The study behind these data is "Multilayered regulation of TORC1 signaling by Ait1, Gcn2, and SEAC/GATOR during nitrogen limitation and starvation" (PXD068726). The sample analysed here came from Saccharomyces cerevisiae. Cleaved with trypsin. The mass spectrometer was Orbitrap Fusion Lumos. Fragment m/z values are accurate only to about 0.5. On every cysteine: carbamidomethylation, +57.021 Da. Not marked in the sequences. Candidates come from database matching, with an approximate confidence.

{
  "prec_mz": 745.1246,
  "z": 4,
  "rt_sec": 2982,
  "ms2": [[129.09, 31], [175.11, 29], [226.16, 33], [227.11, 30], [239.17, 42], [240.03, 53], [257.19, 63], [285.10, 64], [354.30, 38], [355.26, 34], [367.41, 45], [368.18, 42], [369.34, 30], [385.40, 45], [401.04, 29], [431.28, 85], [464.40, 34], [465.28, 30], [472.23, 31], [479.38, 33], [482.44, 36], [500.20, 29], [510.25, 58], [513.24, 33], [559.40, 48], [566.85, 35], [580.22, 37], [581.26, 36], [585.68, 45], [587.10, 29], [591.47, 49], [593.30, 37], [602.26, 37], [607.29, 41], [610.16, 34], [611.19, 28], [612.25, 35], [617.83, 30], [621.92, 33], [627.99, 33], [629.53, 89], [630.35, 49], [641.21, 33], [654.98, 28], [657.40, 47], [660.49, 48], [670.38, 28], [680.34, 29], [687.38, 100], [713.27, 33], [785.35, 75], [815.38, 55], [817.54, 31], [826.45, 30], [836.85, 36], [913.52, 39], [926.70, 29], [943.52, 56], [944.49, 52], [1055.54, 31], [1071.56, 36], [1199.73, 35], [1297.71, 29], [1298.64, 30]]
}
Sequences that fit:
#1 RQPQFQQQQQPQQQQQQQQQQQR (99%)
Molecular formula: C121H193N47O42; Monoisotopic mass: 2976.4411 Da; Intensity explained: 34%; Backbone bonds with an ion: 14 of 22; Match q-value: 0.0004; Protein match: Autophagy-related protein 13 (ATG13, Q06628); Protein positions: 305-327; Species: Saccharomyces cerevisiae; Precursor neutral mass: 2976.469 Da; Stretches of unproven order: R1-P3, P11-Q14
Peak annotations: 175.11: y1 | 431.28: y3 | 559.40: y4 | 687.38: y5 | 815.38: y6 | 943.52: y7 | 1071.56: y8 | 1199.73: y9 | 1298.64: y20++ | 510.25: b4 | 657.40: b5 | 785.35: b6 | 913.52: b7 | 1297.71: b10 | 670.38: y5-NH3 | 129.09: a1 | 257.19: a2 | 354.30: a3